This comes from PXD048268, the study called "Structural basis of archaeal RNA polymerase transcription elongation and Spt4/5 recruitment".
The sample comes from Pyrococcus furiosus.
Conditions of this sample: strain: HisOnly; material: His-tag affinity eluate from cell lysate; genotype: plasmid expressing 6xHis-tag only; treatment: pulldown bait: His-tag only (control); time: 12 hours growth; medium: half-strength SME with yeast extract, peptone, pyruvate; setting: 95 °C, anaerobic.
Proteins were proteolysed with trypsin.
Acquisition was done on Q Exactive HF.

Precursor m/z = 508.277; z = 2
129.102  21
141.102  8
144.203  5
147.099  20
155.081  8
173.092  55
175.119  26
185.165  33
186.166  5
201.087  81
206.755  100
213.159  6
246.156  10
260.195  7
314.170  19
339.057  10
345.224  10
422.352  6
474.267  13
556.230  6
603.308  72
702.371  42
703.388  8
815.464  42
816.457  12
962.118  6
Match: AELVEEVAR
Certainty: secure, 99%
Modified residues: none | Chemical formula: C43H74N12O16 | Explained intensity: 65% | Bonds covered: 7 of 8 | Source protein: Fuculose-1-phosphate aldolase (PF0108, Q8U4H9) | Location: 168-176 | Residues whose order the peaks leave open: A1-E2
Assigned peaks: 201.087: b2+ | 603.308: y5+ | 173.092: a2+ | 815.464: y7+ | 702.371: y6+ | 185.165: LV-CO internal | 175.119: y1+ | 314.170: b3+ | 474.267: y4+ | 246.156: y2+ | 345.224: y3+ | 213.159: LV internal